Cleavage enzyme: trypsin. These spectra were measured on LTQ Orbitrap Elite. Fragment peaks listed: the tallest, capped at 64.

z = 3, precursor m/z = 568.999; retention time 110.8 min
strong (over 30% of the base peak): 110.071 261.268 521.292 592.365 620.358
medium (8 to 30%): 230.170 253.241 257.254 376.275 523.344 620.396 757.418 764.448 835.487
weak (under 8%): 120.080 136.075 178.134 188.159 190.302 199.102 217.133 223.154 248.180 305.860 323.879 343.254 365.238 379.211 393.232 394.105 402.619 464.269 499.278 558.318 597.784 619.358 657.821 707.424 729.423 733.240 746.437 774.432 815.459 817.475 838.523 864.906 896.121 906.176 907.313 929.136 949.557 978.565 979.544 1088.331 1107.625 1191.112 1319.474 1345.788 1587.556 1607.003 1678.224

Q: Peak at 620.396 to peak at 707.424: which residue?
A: The distance between the peaks is 87.028, which fits the residue mass of serine (S), 87.032.

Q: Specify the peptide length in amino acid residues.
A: Its length is 12 residues.

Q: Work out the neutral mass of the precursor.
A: (m/z − 1.00728) × 3 = 1703.975 Da.

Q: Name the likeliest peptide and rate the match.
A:
#1 (+229.16)-YAGVHIAGSPFK(+229.16) - 0.99

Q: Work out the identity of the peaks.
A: 376.275 [y1] | 523.344 [y2] | 620.396 [y3] | 707.424 [y4] | 764.448 [y5] | 835.487 [y6] | 393.232 [b1] | 464.269 [b2] | 521.292 [b3] | 620.358 [b4] | 757.418 [b5] | 379.211 [b5++] | 746.437 [y5-H2O] | 817.475 [y6-H2O] | 365.238 [a1] | 592.365 [a4] | 729.423 [a5] | 110.071 [immonium H] | 120.080 [immonium F] | 136.075 [immonium Y] | 230.170 [intact tag]

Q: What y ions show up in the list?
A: y1, y2, y3, y4, y5 and y6.